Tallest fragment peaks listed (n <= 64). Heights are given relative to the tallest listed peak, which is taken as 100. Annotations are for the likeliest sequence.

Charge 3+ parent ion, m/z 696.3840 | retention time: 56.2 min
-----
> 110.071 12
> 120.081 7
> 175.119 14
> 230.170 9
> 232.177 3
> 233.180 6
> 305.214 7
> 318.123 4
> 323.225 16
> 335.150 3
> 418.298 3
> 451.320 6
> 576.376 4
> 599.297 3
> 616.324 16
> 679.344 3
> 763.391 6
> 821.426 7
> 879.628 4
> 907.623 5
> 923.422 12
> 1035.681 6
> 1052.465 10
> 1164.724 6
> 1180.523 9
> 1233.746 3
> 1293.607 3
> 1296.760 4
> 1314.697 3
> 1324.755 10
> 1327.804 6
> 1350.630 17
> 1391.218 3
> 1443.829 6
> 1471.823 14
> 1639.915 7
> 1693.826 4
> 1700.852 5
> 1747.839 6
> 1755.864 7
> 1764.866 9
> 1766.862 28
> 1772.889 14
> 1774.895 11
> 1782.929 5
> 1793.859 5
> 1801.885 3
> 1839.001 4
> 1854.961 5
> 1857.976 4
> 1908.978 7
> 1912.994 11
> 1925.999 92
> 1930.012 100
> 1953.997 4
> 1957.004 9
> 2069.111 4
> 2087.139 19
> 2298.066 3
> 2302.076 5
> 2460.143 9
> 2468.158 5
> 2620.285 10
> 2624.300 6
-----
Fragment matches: 175.119 is y1+ +R | 335.150 is y2+ +C[+57.0215] | 616.324 is y5+ +PAI | 763.391 is y6+ +F | 923.422 is y7+ +C[+57.0215] | 1052.465 is y8+ +E | 1180.523 is y9+ +Q | 1293.607 is y10+ +L | 1350.630 is y11+ +G | 907.623 is b3+ +[+304.2071]-K[+304.2071]GL | 1035.681 is b4+ +Q | 1164.724 is b5+ +E | 1324.755 is b6+ +C[+57.0215] | 1471.823 is b7+ +F | 1639.915 is b9+ +PA | 318.123 is y2-NH3+ | 599.297 is y5-NH3+ | 879.628 is a3+ | 1296.760 is a6+ | 1443.829 is a7+ | 2087.139 is parent+ | 120.081 is imm F | 305.214 is tag ion
Candidate: [+304.2071]-K[+304.2071]GLQEC[+57.0215]FPAIC[+57.0215]R (very high)
Monoisotopic mass: 2086.1313 Da; Matched intensity: 30%; Bonds covered: 10 of 11; Order not shown by the fragments: P8-A9

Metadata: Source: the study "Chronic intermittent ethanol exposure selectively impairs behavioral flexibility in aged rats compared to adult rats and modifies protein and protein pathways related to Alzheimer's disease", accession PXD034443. Sample organism: Rattus norvegicus. Sample conditions: material: hippocampus; time: aged (70 weeks old at start); tmt mix: ethanol gavage and water gavage rats; fraction: 13. Enzymatic digestion was performed using trypsin. Note that the instrument was Q Exactive HF.